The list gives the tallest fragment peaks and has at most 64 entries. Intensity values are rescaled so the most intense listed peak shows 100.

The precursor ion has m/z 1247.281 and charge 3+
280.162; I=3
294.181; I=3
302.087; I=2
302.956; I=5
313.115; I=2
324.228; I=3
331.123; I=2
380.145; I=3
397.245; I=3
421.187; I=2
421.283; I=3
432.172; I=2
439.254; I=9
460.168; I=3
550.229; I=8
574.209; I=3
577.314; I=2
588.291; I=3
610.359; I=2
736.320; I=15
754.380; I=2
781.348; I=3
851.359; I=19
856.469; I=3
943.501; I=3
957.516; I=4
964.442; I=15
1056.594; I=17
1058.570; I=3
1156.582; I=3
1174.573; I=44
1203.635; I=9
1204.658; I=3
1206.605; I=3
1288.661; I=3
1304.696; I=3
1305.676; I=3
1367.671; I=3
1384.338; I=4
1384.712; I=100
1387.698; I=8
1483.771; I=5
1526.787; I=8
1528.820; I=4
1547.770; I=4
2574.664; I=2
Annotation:
421.187 → y3
550.229 → y4
736.320 → y6
851.359 → y7
964.442 → y8
1174.573 → y10
1384.712 → y12
1483.771 → y13
397.245 → b4
957.516 → b8
1056.594 → b9
1203.635 → b10
1304.696 → b11
1547.770 → b13
1156.582 → y10-H2O
1367.671 → y12-NH3
280.162 → b3-H2O
313.115 → int(NES-H2O)
324.228 → int(LPI)
331.123 → int(NES)
380.145 → int(TDY)
421.283 → int(PLPI)
432.172 → int(TNES)
439.254 → int(PIID)
460.168 → int(ESNE)
Peptide call: ISPVIYHFVFTNESNETDYVPLPIIDSVEC(cam)NK (fairly high)
Calculated mass: 3738.8127 Da; Share of listed intensity explained: 80%; Bonds covered: 14 of 31; Species: Homo sapiens; Observed mass: 3738.821 Da; Order not fixed by the main ion series: I1-V4, I5-F8, N12-E13, S14-Y19, P21-L22, P23-I24, S27-V28, C30-K32

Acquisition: The sample analysed here came from Homo sapiens. Enzymatic digestion was performed using trypsin. Fragmentation was carried out by HCD.